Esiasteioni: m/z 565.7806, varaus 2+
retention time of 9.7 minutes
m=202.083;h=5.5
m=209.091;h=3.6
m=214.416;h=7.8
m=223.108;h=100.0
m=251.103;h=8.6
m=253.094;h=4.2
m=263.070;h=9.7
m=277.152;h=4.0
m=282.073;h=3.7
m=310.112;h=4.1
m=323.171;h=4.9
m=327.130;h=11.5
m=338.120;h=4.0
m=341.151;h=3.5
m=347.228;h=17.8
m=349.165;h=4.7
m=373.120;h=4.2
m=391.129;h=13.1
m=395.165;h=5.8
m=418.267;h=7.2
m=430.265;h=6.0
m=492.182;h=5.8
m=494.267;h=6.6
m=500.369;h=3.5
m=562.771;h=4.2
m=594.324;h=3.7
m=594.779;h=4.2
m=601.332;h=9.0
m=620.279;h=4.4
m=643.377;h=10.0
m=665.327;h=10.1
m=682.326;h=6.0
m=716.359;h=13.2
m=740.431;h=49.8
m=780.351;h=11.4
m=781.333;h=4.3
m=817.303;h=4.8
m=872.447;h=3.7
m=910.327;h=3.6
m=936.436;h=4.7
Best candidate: M[Oxidation]DQPPQAK[Lactyl]K (medium)
Ions assigned: {"263.070": "b2", "323.171": "QPP internal", "327.130": "b3-CH4SO", "347.228": "y2", "373.120": "b3-H2O", "391.129": "b3", "418.267": "y3", "594.324": "PPQAK[Lactyl] internal", "643.377": "y5", "740.431": "y6"}

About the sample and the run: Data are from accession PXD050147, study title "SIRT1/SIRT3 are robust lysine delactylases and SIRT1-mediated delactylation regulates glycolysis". The biological material was derived from Homo sapiens. Conditions of this sample: strain: HepG2; material: cells; health: hepatoblastoma; genotype: wild type; extract: lysine lactylation peptide enrichment (pan anti-Kla). Enzymatic digestion was performed using trypsin. Precursors were fragmented using HCD; instrument: Q Exactive HF.